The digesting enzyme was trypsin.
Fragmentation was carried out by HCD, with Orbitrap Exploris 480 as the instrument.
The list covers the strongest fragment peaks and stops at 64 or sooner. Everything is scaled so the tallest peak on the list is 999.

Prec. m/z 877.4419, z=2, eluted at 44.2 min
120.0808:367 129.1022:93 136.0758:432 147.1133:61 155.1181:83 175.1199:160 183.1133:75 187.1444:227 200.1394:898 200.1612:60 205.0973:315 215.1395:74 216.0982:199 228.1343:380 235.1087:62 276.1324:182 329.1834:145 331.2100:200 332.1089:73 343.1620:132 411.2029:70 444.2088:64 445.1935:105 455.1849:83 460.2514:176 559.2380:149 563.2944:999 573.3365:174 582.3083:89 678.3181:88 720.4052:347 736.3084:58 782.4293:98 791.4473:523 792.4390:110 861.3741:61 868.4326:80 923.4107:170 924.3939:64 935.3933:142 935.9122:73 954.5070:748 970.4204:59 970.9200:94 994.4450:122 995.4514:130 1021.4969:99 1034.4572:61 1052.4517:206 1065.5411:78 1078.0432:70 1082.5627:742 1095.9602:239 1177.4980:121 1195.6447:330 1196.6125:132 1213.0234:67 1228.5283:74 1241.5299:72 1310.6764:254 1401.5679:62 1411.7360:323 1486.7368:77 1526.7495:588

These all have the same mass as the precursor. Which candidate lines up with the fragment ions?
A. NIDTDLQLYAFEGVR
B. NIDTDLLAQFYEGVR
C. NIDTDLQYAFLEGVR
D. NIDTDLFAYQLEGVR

Option: C; peptide: NIDTDLQYAFLEGVR. b and y ions with a match: 13 for A, 12 for B, 16 for C and 13 for D.

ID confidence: very high
Fragment annotation: imm. F at 120.0808, imm. Y at 136.0758, y1 at 175.1199, a2 at 200.1394, b2 at 228.1343, YA internal at 235.1087, y3 at 331.2100, DTD internal at 332.1089, b3 at 343.1620, b4 at 444.2088, IDTD internal at 445.1935, y4 at 460.2514, b5 at 559.2380, y5 at 573.3365, y6 at 720.4052, y7 at 791.4473, prec-H2O++ at 868.4326, y8 at 954.5070, y9-NH3 at 1065.5411, y9 at 1082.5627, y10 at 1195.6447, y11 at 1310.6764, y12 at 1411.7360, y13 at 1526.7495